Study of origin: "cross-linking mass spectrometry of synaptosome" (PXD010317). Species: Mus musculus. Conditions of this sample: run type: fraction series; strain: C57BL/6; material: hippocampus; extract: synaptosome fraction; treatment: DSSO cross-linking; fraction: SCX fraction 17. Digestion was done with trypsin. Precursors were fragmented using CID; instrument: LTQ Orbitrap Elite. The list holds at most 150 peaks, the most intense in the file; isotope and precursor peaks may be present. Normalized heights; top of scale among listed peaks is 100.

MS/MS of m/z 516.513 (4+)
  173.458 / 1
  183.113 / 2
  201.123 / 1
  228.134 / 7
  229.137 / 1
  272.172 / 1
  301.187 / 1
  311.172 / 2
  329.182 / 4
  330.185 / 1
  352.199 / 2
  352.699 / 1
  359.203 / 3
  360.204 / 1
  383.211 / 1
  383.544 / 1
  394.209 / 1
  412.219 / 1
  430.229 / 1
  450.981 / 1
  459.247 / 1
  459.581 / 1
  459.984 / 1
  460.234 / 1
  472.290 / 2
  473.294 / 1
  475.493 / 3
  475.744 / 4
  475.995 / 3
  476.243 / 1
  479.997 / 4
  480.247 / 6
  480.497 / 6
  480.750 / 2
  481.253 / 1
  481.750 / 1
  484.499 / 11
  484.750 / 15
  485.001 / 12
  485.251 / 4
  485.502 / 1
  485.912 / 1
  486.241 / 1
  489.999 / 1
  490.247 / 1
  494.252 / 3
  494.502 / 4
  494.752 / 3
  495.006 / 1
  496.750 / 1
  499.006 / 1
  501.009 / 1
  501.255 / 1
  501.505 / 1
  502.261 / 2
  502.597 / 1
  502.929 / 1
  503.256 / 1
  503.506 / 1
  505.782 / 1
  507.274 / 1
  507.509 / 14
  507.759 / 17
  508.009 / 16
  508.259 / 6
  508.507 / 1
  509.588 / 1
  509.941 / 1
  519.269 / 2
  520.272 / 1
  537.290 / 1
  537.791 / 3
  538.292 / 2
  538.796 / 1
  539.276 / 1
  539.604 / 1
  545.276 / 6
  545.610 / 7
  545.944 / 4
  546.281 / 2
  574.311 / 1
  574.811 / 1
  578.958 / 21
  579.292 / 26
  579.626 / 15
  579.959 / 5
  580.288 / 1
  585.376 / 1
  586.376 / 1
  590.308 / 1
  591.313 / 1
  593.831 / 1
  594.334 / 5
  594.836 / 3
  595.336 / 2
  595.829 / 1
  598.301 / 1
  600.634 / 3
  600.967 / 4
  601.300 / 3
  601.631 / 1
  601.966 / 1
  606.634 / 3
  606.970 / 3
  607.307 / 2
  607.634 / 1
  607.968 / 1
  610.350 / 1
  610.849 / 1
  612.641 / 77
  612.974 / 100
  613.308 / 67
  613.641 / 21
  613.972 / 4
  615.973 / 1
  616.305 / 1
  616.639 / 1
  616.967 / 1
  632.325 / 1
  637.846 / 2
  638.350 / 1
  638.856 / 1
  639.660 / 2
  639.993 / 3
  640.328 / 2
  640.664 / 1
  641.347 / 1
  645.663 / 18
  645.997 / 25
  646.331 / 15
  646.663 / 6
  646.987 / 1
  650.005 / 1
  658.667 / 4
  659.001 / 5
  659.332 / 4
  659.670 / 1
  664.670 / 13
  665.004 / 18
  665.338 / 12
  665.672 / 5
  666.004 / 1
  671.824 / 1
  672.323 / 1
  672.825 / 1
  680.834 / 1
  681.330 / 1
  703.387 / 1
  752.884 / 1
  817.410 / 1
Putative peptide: AGVTTEEIDHAVHLAC(cam)IAR (near certain, 99%)
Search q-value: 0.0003; Source protein: Methionine aminopeptidase 1 (Metap1, Q8BP48); Residues: 159-177; Organism: Mus musculus; Observed mass: 2062.023 Da; Stretches of unproven order: I8-D9, A11-H13, C16-I17, A18-R19
What each peak is: b3+ at 228.134 | b3+ 13C at 229.137 | a4+ at 301.187 | b4-H2O+ at 311.172 | b4+ at 329.182 | b4+ 13C at 330.185 | y6++ at 352.199 | y6++ 13C at 352.699 | y10+++ at 383.211 | y10+++ 13C at 383.544 | b5-H2O+ at 412.219 | b5+ at 430.229 | y12+++ at 459.247 | y12+++ 13C at 459.581 | y17++++ at 484.499 | y17++++ 13C at 484.750 | y17++++ 13C2 at 485.001 | y17++++ 13C3 at 485.251 | y13+++ at 502.261 | y13+++ 13C at 502.597 | y13+++ 13C2 at 502.929 | y9++ at 505.782 | y4+ at 519.269 | y4+ 13C at 520.272 | y14+++ at 545.276 | y14+++ 13C at 545.610 | y14+++ 13C2 at 545.944 | y14+++ 13C3 at 546.281 | y10++ at 574.311 | y10++ 13C at 574.811 | y15+++ at 578.958 | y15+++ 13C at 579.292 | y15+++ 13C2 at 579.626 | y15+++ 13C3 at 579.959 | y5+ at 590.308 | y5+ 13C at 591.313 | b17+++ at 606.634 | b17+++ 13C at 606.970 | b17+++ 13C2 at 607.307 | y16+++ at 612.641 | y16+++ 13C at 612.974 | y16+++ 13C2 at 613.308 | y16+++ 13C3 at 613.641 | y17+++ at 645.663 | y17+++ 13C at 645.997 | y17+++ 13C2 at 646.331 | y17+++ 13C3 at 646.663 | y18+++ at 664.670 | y18+++ 13C at 665.004 | y18+++ 13C2 at 665.338 | y18+++ 13C3 at 665.672 | b13-H2O++ at 671.824 | b13-H2O++ 13C at 672.323 | b13-H2O++ 13C2 at 672.825 | b13++ at 680.834 | b13++ 13C at 681.330 | y6+ at 703.387 | y13++ at 752.884 | y14++ at 817.410